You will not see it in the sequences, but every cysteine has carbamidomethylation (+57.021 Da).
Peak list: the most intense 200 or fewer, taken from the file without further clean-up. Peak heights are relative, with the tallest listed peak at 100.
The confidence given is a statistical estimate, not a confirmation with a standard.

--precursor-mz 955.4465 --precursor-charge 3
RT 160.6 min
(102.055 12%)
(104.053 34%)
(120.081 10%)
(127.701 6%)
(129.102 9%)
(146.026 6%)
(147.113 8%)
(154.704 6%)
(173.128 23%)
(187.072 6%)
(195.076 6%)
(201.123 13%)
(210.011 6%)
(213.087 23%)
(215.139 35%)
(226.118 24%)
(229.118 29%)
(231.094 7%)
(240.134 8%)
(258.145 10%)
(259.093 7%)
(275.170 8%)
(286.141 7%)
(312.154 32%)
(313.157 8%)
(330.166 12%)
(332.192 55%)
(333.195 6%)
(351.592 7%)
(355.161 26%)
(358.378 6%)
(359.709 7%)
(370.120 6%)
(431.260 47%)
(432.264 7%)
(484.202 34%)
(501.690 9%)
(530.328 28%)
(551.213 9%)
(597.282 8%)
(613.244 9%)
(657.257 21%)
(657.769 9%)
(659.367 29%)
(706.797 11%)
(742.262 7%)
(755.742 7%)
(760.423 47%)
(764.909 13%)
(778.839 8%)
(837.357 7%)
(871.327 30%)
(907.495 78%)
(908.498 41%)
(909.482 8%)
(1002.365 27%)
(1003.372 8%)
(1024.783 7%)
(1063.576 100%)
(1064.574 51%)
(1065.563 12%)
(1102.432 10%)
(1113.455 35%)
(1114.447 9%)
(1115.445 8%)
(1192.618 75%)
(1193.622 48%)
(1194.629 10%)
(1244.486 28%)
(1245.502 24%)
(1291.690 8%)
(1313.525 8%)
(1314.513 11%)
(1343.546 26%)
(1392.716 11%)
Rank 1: ELPQEEEEEMVETVEGVFTEVVGQK
Confidence: 99%
Precursor mass error: -5.0 ppm
Share of listed intensity explained: 76%
Backbone bonds with an ion: 16 of 24
Precursor neutral mass: 2863.318 Da
Order taken from the database: E1-E5, G16-V17
Identified fragments: [(102.055, "a1"), (104.053, "Imm-M"), (120.081, "Imm-F"), (129.102, "y1-18"), (147.113, "y1"), (173.128, "TV-28 internal"), (187.072, "EG internal"), (201.123, "TV internal"), (215.139, "a2"), (226.118, "PQ internal"), (229.118, "VE internal"), (258.145, "y2-17"), (259.093, "EE internal"), (275.170, "y2"), (286.141, "VEG internal"), (312.154, "VET-18 internal"), (313.157, "VET-18 internal isotope"), (330.166, "VET internal"), (332.192, "y3"), (333.195, "y3 isotope"), (355.161, "PQE internal"), (431.260, "y4"), (432.264, "y4 isotope"), (484.202, "PQEE internal"), (530.328, "y5"), (597.282, "b5"), (613.244, "PQEEE internal"), (659.367, "y6"), (760.423, "y7"), (837.357, "b7-18"), (907.495, "y8"), (908.498, "y8 isotope"), (1063.576, "y10"), (1064.574, "y10 isotope"), (1113.455, "b9"), (1192.618, "y11"), (1193.622, "y11 isotope"), (1194.629, "y11 2nd isotope"), (1244.486, "b10"), (1291.690, "y12"), (1343.546, "b11"), (1392.716, "y13")]

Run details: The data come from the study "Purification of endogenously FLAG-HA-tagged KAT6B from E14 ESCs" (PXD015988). organism=Mus musculus. Conditions of this sample: strain: E14 embryonic stem cells; material: nuclear extract; genotype: endogenous N-terminal FLAG-HA-tagged Kat6b; treatment: FLAG affinity purification, bait KAT6B; extract: anti-FLAG pull-down eluate, in-gel trypsin digest. Proteolysis was carried out with trypsin. Tandem mass spectra were obtained on Orbitrap Fusion Lumos by means of HCD fragmentation.